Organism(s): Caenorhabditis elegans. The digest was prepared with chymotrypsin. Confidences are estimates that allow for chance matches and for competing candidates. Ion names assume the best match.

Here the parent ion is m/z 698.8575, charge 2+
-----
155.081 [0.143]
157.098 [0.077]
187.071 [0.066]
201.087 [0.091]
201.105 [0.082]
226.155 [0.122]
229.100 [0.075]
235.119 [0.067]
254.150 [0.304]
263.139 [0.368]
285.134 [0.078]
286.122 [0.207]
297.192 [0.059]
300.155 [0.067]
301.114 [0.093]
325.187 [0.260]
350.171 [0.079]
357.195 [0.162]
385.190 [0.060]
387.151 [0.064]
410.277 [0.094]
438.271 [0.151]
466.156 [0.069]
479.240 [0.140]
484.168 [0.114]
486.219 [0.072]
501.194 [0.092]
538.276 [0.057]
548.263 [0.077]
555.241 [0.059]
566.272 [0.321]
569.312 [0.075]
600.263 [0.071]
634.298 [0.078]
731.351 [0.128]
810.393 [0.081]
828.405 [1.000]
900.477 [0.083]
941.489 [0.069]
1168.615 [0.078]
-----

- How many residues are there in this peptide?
  13 residues.

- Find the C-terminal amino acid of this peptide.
  Residue: phenylalanine (F).

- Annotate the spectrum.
  828.405 is y7 | 263.139 is y2 | 566.272 is internal-PPHFS | 254.150 is internal-PGV | 325.187 is internal-PGVA | 286.122 is b3 | 357.195 is a4 | 438.271 is internal-PGVAL | 155.081 is internal-PG | 479.240 is internal-PPHF | 731.351 is y6 | 900.477 is b9 | 201.105 is a2 | 810.393 is y7-H2O | 350.171 is y3 | 285.134 is internal-HF | 634.298 is y5 | 1168.615 is y11 | 157.098 is internal-GV | 229.100 is b2 | 569.312 is b6 | 941.489 is y8 | 235.119 is internal-PH | 385.190 is b4

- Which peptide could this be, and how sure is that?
  MPGVALPPHFSPF
Estimated confidence: 0.99
Also possible: none found

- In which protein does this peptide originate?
  Pescadillo homolog (lpd-7, Q95Y89), residues 397 to 409.

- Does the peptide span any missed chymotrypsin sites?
  Total missed: 1 (after F10).

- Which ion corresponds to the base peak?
  m/z 828.405 is labelled y7, which refers to the last 7 residues (PPHFSPF), charge 1+.

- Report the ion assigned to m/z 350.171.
  Peak m/z 350.171 -> y3: the last 3 residues (SPF), charge 1+.